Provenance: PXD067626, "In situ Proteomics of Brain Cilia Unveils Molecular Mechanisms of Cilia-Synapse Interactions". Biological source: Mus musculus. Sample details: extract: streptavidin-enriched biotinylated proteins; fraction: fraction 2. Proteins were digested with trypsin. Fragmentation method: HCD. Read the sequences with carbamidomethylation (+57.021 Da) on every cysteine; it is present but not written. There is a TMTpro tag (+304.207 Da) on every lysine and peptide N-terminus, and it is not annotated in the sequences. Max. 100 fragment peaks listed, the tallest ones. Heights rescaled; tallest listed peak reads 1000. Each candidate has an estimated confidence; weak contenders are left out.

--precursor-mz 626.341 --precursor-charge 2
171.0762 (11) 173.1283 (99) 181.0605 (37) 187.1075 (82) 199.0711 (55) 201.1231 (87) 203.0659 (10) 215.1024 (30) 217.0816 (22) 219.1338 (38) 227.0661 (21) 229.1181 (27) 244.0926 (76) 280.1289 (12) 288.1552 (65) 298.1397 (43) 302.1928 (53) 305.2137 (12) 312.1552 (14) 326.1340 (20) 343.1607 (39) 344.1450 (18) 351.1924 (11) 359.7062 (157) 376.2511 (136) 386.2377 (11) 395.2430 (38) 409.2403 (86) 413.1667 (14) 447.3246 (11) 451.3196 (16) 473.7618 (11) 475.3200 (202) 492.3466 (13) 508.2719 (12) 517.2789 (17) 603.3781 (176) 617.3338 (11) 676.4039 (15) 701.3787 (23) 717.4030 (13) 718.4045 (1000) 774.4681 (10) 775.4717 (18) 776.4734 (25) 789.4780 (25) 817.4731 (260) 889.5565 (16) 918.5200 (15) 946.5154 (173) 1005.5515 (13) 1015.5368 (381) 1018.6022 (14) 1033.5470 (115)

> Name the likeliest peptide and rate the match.
AVQDVESLS (very strong)

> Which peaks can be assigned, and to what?
m/z 187.1075: internal DV-CO
m/z 199.0711: internal ES-H2O
m/z 201.1231: y2-H2O+
m/z 215.1024: internal DV
m/z 217.0816: internal ES
m/z 219.1338: y2+
m/z 229.1181: internal VE
m/z 244.0926: internal QD
m/z 288.1552: y3-H2O+
m/z 305.2137: whole tag
m/z 326.1340: internal DVE-H2O
m/z 343.1607: internal VQD
m/z 344.1450: internal DVE
m/z 376.2511: b1+
m/z 447.3246: a2+
m/z 475.3200: b2+
m/z 603.3781: b3+
m/z 617.3338: prec-H2O++
m/z 701.3787: b4-NH3+
m/z 718.4045: b4+
m/z 789.4780: a5+
m/z 817.4731: b5+
m/z 918.5200: a6+
m/z 946.5154: b6+
m/z 1005.5515: a7+
m/z 1015.5368: b7-H2O+
m/z 1033.5470: b7+

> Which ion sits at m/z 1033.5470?
The ion observed at m/z 1033.5470 is b7+. It represents the first 7 residues (AVQDVES), charge 1+.